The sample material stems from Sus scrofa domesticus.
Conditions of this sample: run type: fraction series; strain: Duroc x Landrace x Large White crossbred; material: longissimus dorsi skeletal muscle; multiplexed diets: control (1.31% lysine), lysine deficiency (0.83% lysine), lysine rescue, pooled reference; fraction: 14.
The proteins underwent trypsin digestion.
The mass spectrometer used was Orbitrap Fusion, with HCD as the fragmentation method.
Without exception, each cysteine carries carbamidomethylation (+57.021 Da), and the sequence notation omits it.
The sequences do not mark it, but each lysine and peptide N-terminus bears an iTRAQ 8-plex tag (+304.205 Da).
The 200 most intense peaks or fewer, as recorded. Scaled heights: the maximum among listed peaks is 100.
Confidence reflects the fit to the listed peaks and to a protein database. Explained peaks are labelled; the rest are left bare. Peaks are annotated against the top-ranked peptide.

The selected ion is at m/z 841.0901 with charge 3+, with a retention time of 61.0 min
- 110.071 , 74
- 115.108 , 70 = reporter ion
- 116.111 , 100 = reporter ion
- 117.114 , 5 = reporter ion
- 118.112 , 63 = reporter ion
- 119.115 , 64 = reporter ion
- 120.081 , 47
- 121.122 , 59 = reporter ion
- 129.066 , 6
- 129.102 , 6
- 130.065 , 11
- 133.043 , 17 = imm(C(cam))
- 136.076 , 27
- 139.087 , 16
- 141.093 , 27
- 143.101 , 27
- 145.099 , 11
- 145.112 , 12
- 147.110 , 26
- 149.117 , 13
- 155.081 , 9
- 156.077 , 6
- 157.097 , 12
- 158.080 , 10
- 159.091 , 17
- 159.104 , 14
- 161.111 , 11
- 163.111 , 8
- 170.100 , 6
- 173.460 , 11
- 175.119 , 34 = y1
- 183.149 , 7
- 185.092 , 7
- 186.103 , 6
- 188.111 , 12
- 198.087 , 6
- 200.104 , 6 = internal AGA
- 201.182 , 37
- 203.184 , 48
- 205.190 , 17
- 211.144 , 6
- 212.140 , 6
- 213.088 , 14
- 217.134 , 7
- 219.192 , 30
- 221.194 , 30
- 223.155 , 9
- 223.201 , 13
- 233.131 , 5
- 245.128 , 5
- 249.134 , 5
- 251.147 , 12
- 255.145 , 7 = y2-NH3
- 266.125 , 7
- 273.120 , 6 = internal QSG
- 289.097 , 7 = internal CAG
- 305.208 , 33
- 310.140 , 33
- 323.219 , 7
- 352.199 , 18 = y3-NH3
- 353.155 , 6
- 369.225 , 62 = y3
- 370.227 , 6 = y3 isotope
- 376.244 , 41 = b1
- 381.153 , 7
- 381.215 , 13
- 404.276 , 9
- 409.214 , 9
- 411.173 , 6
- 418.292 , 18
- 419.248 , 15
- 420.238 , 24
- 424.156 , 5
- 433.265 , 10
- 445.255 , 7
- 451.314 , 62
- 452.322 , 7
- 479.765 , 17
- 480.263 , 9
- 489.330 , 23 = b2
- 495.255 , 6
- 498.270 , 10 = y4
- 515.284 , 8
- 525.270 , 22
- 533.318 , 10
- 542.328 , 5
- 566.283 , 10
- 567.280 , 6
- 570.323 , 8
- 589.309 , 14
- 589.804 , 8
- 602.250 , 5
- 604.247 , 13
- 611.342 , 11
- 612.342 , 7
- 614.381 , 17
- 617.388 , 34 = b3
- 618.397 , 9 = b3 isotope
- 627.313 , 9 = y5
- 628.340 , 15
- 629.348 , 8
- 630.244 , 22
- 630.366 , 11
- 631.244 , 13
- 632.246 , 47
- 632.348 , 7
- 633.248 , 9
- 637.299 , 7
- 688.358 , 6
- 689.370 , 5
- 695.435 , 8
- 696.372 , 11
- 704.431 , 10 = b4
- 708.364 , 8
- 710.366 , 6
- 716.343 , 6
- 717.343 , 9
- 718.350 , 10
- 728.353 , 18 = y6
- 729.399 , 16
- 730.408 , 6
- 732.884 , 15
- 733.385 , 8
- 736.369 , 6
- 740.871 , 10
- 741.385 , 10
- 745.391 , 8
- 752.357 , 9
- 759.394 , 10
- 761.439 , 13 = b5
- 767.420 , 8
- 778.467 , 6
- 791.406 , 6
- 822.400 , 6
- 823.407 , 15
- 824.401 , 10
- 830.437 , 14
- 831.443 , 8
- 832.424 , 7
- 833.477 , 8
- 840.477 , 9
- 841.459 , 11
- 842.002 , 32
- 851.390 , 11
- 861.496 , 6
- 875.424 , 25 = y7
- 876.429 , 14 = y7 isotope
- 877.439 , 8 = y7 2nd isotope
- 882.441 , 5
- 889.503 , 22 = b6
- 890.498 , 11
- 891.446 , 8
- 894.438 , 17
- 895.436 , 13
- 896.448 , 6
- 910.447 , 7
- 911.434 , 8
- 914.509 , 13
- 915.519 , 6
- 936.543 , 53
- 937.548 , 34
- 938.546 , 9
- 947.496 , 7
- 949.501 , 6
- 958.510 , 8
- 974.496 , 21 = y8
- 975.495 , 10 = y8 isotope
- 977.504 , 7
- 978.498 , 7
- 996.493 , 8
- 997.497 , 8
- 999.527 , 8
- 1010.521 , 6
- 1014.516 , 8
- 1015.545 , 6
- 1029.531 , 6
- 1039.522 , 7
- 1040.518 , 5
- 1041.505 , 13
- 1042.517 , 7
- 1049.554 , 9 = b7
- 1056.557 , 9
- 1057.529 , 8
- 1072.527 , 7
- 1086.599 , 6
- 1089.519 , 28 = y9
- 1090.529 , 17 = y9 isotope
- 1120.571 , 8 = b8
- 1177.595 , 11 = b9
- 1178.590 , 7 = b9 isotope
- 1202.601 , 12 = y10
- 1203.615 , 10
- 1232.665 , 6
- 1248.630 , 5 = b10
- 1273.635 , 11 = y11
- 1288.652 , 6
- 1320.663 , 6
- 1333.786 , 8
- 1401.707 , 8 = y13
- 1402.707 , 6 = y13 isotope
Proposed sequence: ALQSGQCAGAALDVFTEEPPR (99%)
Modified residues: only the fixed ones | Molecular formula: C101[13C]7H173N30[15N]O36S | Calculated monoisotopic mass: 2520.2585 Da | Precursor mass error: -4.0 ppm | Share of listed intensity explained: 32% | Order not fixed by the main ion series: none